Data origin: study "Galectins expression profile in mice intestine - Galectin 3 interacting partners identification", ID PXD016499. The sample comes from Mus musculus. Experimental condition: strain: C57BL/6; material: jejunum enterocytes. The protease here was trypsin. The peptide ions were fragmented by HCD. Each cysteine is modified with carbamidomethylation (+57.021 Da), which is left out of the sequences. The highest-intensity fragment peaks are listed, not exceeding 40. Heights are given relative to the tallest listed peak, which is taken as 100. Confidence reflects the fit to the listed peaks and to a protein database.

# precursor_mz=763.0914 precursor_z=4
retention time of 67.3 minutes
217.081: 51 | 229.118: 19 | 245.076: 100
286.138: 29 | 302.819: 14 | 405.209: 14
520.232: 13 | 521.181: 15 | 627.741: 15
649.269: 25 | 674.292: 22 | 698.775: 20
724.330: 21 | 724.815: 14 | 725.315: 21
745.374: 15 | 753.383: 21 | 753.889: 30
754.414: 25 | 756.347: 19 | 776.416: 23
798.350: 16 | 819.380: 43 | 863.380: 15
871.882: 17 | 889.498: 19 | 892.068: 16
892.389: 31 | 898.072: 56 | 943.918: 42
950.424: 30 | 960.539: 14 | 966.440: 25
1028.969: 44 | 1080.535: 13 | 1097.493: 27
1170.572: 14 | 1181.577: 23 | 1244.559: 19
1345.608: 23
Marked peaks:
405.209: y4
520.232: y5
819.380: y8
950.424: y9
1097.493: y10
1244.559: y11
1345.608: y12
898.072: y24+++
245.076: b2
217.081: a2
Peptide matches:
1. DEIPGDNNHNLYGHQTFFMGIEDNSGK, 0.90
PTMs: none | Theoretical neutral mass: 3048.3308 Da | Explained intensity: 37% | Bonds covered: 9 of 26 | Order not fixed by the main ion series: D1-E2, P4-Q15, G20-E22, N24-K27